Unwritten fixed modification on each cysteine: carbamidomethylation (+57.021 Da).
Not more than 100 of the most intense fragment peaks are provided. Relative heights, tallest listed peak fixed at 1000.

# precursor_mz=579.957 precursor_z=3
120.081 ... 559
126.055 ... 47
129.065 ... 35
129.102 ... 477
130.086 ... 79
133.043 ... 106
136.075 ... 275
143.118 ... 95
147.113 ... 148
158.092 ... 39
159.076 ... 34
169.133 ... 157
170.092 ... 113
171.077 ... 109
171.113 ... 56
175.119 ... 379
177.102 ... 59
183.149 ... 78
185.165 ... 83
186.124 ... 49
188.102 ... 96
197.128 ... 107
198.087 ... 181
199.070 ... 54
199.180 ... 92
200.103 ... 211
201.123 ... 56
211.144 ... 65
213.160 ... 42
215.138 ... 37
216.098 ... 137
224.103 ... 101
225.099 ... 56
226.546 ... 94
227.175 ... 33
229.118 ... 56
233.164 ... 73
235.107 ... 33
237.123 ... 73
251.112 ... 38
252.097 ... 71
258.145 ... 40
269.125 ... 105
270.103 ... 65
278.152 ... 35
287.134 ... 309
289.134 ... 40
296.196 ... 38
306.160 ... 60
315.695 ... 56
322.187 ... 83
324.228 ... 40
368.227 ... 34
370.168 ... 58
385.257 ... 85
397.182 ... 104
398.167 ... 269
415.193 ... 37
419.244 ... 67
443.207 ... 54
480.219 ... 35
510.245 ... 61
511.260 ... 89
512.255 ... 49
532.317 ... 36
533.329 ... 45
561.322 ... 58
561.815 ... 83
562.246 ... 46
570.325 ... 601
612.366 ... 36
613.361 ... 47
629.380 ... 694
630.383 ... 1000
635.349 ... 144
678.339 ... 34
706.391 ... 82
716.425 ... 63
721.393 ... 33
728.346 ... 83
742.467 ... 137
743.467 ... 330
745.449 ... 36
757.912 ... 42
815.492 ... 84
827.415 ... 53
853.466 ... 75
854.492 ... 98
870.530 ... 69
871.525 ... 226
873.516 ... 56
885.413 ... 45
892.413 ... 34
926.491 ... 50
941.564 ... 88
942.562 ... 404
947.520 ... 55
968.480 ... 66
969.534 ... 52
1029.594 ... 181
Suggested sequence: KDEHFIDFASYPLR, probability 0.90
Elemental formula: C81H116N20O23 | Cleavages seen: 6 of 13 | Species: Fervidobacterium pennivorans | Measured neutral mass: 1736.849 Da
Assigned peaks: 120.081 = immonium F, 136.075 = immonium Y, 158.092 = y1-NH3+, 175.119 = y1+, 368.227 = y3-NH3+, 385.257 = y3+, 443.207 = b7++, 635.349 = y5+, 706.391 = y6+, 853.466 = y7+, 885.413 = b7+, 968.480 = y8+

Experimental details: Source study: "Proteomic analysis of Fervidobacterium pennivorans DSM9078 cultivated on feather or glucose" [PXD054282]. Organism of origin: Fervidobacterium pennivorans DSM 9078. Sample details: strain: DSM 9078; genome: CP003260. The proteins were cleaved with trypsin. Source instrument: Orbitrap Exploris 480.